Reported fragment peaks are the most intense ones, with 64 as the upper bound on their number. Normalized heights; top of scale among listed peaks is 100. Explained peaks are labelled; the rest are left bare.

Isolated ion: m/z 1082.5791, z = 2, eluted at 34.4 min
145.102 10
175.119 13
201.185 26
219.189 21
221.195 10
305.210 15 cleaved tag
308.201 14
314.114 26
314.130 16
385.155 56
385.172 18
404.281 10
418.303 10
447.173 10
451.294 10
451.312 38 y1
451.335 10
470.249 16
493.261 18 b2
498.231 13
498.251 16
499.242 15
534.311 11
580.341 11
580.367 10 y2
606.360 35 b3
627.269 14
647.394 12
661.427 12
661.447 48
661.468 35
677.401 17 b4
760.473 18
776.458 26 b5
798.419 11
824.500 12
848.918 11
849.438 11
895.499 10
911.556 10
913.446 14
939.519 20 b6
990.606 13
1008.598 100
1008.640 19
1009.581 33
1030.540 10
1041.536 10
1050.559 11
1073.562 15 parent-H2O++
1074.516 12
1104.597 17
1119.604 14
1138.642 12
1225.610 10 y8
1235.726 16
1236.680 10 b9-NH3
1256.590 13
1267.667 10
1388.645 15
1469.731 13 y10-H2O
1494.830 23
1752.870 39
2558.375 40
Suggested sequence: [+304.2054]-GMLAVYNSLSEDEK[+304.2054] (0.90)
PTMs: an iTRAQ 8-plex tag on the N-terminus and an iTRAQ 8-plex tag on K14
Precursor mass error: +4.3 ppm
Bond coverage: 7 of 13
Residues the ladder does not order: G1-M2, N7-D12

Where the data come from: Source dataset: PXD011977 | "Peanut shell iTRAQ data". Sample: Arachis hypogaea. Sample conditions: run type: fraction series; material: shell; extract: high-pH reversed-phase peptide fraction; itraq channels: mixed treatment conditions. Enzyme: trypsin. The spectra were recorded on TripleTOF 5600.